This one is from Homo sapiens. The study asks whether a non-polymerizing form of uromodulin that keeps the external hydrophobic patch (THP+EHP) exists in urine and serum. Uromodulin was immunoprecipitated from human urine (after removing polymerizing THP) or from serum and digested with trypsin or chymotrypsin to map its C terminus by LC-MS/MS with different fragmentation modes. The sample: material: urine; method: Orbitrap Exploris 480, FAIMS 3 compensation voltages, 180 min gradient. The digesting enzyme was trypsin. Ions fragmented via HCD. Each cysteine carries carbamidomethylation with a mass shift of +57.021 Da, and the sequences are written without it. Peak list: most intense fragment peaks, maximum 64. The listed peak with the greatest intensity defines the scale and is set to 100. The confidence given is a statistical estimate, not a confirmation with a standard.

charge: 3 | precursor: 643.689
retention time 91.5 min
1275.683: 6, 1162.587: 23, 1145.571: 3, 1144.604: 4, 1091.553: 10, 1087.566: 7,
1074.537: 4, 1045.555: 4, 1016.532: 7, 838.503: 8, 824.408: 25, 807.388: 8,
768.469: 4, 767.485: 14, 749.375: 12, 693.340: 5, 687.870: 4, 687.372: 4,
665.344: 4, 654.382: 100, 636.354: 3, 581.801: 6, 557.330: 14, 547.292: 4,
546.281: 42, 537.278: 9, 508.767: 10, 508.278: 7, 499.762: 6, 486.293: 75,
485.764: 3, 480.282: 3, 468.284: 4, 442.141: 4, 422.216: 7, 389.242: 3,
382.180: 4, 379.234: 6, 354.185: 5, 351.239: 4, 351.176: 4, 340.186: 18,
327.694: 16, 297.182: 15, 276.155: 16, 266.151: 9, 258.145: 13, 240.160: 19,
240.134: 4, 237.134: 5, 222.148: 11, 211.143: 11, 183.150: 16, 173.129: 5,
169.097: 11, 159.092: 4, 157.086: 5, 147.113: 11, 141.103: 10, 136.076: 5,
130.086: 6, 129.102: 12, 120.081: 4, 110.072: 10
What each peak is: y9 (1091.55), y9(2+) (546.28), y10 (1162.59), y10(2+) (581.80), y11 (1275.68), b5 (654.38), b5(2+) (327.69), b7 (838.50), b8(2+) (499.76), y9-NH3 (1074.54), y9-H2O(2+) (537.28), y10-H2O (1144.60), y10-NH3 (1145.57), b5-H2O (636.35), imm(H) (110.07), imm(F) (120.08)
Peptide: FQKLHLACGSERLTLR
Estimated probability: 0.90
Other contenders: none
Formula: C84H141N27O23S | Theoretical neutral mass: 1928.0414 Da | Protein: Low-density lipoprotein receptor-related protein 10 (LRP10, Q7Z4F1) | Residues: 73-88 | Organism: Homo sapiens | Measured neutral mass: 1928.045 Da | Residues the ladder does not order: F1-H5, G9-R16